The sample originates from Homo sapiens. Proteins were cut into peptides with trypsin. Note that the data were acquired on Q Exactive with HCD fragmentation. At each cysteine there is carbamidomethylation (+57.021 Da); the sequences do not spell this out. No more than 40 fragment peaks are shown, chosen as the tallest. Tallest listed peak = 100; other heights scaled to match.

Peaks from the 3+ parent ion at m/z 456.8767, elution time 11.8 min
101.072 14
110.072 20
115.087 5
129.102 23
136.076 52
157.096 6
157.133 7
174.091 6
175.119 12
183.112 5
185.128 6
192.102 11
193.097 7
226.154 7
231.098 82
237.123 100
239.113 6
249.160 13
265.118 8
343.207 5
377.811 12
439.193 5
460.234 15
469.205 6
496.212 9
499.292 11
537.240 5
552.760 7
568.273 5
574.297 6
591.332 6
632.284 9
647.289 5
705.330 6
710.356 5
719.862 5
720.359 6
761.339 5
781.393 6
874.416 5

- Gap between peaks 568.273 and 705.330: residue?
  With a residue mass of 137.059, histidine (H) matches the gap of 137.057.

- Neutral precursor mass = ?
  With 1.00728 as the proton mass, (m/z − 1.00728) × 3 = 1367.608 Da.

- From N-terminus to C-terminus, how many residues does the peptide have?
  12 residues.

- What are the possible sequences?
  {"TYLNGDHVTHPD": "secure, 99%"}

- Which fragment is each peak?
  [(110.072, "immonium H"), (136.076, "immonium Y"), (231.098, "y2"), (237.123, "a2"), (239.113, "internal-TH"), (265.118, "b2"), (439.193, "y8^2"), (469.205, "y4"), (496.212, "y9^2"), (552.760, "y10^2"), (568.273, "y5"), (705.330, "y6")]

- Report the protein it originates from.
  Glutathione S-transferase class-mu 26 kDa isozyme (P08515, Schistosoma japonicum), residues 141 to 152.

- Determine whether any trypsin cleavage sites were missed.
  No, none.